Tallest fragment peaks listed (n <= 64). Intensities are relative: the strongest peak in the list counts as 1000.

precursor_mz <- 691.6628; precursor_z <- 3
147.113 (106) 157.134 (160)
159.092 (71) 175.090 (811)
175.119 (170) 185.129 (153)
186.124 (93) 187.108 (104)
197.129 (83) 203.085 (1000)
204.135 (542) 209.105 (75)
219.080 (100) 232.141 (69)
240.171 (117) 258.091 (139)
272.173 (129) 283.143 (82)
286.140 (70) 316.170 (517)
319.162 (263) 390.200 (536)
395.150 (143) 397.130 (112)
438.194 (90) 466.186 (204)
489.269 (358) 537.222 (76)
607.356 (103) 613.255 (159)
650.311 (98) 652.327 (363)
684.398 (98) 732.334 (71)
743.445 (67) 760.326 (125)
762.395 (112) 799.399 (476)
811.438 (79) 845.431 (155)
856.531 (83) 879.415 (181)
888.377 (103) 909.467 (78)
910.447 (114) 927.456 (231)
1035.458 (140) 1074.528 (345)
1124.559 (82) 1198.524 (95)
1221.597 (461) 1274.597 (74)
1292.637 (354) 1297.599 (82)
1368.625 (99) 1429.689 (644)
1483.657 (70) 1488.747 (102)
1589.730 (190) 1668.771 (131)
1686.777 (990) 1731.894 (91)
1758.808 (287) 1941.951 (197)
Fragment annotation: y1 +K = 147.113 | y2 +G = 204.135 | y3 +D = 319.162 | y4 +A = 390.200 | y5 +V = 489.269 | y6 +Y = 652.327 | y7 +F = 799.399 | y8 +Q = 927.456 | y9 +F = 1074.528 | y10 +F = 1221.597 | y11 +A = 1292.637 | y12 +H = 1429.689 | y13 +C(+57.02) = 1589.730 | y14 +P = 1686.777 | y15++ +A = 879.415 | y17 +AL = 1941.951 | b2 +MA = 203.085 | b3 +L = 316.170 | b11 = 1274.597 | y2-H2O = 186.124 | y2-NH3 = 187.108 | y14-H2O = 1668.771 | a2 = 175.090 | int AL-CO = 157.134 | int AL = 185.129 | int HA = 209.105 | int PC(+57.02) = 258.091 | int VAD = 286.140 | int PC(+57.02)H = 395.150 | int APC(+57.02)H = 466.186 | int PC(+57.02)HAF = 613.255 | int PC(+57.02)HAFF = 760.326
Peptide call: MALAPC(+57.02)HAFFQFYVADGK 0.99
Modified residues: carbamidomethylation on C6
Monoisotopic mass: 2071.9648 Da
Share of listed intensity explained: 76%
Protein match: Thymidylate synthase (thyA, A0ABD0BTV1)
Position in protein: 141-158
Taxon: Enterobacter cloacae
Measured neutral mass: 2071.967 Da
Order taken from the database: none

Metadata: Organism of origin: Enterobacter cloacae. Sample conditions: strain: ATCC 23355; material: cell lysate; extract: streptavidin enrichment of click-labelled proteins. enzyme=trypsin. Note that the instrument was Q Exactive Plus. The peak lists were processed by MaxQuant, which moves fragments of known charge to their 1+ m/z.